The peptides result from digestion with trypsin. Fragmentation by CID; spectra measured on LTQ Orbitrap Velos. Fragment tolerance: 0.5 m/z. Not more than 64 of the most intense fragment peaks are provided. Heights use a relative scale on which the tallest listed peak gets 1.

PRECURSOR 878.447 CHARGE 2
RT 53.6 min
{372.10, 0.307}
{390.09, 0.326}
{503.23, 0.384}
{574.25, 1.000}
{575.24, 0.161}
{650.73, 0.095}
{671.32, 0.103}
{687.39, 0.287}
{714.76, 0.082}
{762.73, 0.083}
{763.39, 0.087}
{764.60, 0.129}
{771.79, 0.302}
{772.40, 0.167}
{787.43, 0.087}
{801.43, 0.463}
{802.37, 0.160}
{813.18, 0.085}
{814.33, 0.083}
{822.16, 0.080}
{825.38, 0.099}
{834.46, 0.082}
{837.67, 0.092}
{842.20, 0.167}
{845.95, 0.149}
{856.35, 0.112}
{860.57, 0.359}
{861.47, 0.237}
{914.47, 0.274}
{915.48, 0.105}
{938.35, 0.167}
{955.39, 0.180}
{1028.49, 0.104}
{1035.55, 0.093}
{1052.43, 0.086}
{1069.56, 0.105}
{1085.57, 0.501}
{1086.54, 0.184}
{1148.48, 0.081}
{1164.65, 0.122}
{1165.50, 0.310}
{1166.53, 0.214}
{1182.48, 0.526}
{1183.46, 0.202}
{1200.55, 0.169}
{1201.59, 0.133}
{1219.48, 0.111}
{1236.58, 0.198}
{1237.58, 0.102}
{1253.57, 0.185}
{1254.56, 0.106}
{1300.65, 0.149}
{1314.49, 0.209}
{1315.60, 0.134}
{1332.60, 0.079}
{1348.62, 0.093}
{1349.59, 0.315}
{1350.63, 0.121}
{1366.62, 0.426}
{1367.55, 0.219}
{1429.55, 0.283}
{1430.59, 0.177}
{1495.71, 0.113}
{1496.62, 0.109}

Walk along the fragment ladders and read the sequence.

For the precursor at m/z 878.447 in charge state 2+, the neutral mass is 1754.879 Da.

Start at 19.018 (water plus a proton) and follow the y series from the C-terminus:
y(n) 390.09: +371.07 = unidentified residues
y(n) 503.23: +113.14 = L/I
y(n) 574.25: +71.02 = A
y(n) 687.39: +113.14 = L/I
y(n) 801.43: +114.04 = N
y(n) 914.47: +113.04 = L/I
y(n) 1028.49: +114.02 = N
y(n) 1085.57: +57.08 = G
y(n) 1200.55: +114.98 = D
y(n) 1314.49: +113.94 = N
y(n) 1429.55: +115.06 = D
Delta mass, final y ion to intact peptide (MH+): 326.34 = tentatively Y + Y

We read the b series from the N-terminus, starting from a proton (1.007):
b(n) 671.32: +670.31 = unidentified residues
b(n) 842.20: +170.88 = maybe G + N; order not shown
b(n) 955.39: +113.19 = L/I
b(n) 1069.56: +114.17 = N
b(n) 1182.48: +112.92 = L/I
b(n) 1253.57: +71.09 = A
b(n) 1366.62: +113.05 = L/I
b(n) 1495.71: +129.09 = E
Mass difference, last b ion to MH+ minus H2O: 242.17 = maybe E + L/I, or K/Q + N; order not shown

These singly charged ions give only part of the sequence: [326.34 Da]DNDGNLNLALE[242.17 Da]. Leu and Ile weigh the same, so both are written L.

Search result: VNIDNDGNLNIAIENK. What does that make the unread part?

326.34 Da is VNI, whose residues add up to 326.195.
242.17 Da is NK, whose residues add up to 242.138.
Calculated mass 1754.880 Da; observed 1754.879 Da.

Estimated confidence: 99%
Interpreted peaks: 372.10 -> y3-H2O, 390.09 -> y3, 503.23 -> y4, 574.25 -> y5, 575.24 -> y5 isotope, 671.32 -> b6, 687.39 -> y6, 771.79 -> y14++, 801.43 -> y7, 802.37 -> y7 isotope, 842.20 -> b8, 914.47 -> y8, 915.48 -> y8 isotope, 938.35 -> b9-NH3, 955.39 -> b9, 1028.49 -> y9, 1052.43 -> b10-NH3, 1069.56 -> b10, 1085.57 -> y10, 1086.54 -> y10 isotope, 1165.50 -> b11-NH3, 1166.53 -> b11-NH3 isotope, 1182.48 -> b11, 1183.46 -> b11 isotope, 1200.55 -> y11, 1201.59 -> y11 isotope, 1236.58 -> b12-NH3, 1237.58 -> b12-NH3 isotope, 1253.57 -> b12, 1254.56 -> b12 isotope, 1314.49 -> y12, 1315.60 -> y12 isotope, 1348.62 -> b13-H2O, 1349.59 -> b13-NH3, 1350.63 -> b13-NH3 isotope, 1366.62 -> b13, 1367.55 -> b13 isotope, 1429.55 -> y13, 1430.59 -> y13 isotope, 1495.71 -> b14, 1496.62 -> b14 isotope